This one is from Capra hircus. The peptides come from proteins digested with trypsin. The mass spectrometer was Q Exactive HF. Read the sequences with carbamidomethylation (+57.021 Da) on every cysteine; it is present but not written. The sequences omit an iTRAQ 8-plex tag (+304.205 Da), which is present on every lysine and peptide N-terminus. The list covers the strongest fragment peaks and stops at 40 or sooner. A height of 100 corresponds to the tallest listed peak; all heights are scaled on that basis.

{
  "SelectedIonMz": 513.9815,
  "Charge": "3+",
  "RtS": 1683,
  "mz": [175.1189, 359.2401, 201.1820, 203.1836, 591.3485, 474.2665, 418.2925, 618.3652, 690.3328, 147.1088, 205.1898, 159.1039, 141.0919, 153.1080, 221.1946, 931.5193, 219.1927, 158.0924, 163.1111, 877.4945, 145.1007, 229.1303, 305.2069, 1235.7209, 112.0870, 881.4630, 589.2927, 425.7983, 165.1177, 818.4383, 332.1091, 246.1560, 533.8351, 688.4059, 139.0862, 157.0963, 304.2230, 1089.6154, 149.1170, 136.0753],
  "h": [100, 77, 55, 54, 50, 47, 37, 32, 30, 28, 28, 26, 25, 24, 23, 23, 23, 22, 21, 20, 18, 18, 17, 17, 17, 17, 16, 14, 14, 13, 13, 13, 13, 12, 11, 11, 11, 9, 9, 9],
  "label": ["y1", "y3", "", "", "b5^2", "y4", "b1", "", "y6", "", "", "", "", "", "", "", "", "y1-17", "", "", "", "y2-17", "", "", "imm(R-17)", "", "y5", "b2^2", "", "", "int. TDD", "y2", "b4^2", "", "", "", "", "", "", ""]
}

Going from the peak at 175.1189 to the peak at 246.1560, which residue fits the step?
Observed difference: 71.0371. Matching residue: alanine (A). Residue mass: 71.0371.

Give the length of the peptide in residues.
It contains 8 residues.

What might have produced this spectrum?
LKTDDIAR
Chance of being right: 0.99

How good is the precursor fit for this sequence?
Theoretical m/z 513.9820; mass error -1.0 ppm.

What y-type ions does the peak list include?
y1, y2, y3, y4, y5 and y6.